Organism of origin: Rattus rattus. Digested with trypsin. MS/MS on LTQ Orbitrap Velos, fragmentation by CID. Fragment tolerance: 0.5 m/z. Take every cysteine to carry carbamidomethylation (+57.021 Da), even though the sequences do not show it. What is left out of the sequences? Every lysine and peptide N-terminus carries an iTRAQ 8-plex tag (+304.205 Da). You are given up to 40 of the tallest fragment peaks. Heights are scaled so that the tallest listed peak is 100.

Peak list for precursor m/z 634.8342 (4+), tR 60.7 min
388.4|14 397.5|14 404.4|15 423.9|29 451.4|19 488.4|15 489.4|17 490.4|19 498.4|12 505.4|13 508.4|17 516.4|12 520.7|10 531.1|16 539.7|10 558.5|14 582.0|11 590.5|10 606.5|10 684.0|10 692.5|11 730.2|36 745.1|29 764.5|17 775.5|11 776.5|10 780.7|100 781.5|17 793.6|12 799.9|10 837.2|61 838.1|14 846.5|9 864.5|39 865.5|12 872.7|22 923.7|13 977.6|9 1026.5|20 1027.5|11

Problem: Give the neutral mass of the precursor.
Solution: 2535.308 Da [(m/z − 1.00728) × 4].

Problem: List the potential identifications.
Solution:
1. GQSDTAITKDM[Oxidation]FEEALR, probability 99%

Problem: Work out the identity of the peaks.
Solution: {"y10 2+": 780.7, "y11 2+": 837.2, "b6": 864.5, "y9 2+": 730.2, "y12 2+": 872.7, "y8": 1026.5, "b2": 490.4, "y6": 764.5, "b8-H2O 2+": 531.1, "y4": 488.4, "b6 13C": 865.5, "b5": 793.6, "b4": 692.5, "y8 13C": 1027.5, "b5-H2O": 775.5, "b7": 977.6, "b6-H2O": 846.5}

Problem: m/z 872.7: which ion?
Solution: It is y12 2+ at m/z 872.7: the last 12 residues (AITKDMFEEALR), charge 2+.

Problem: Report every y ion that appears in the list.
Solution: y4, y6, y8, y9, y10, y11 and y12.

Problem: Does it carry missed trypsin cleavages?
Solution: The peptide has 1, after K9.

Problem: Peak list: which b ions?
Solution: b2, b4, b5, b6 and b7.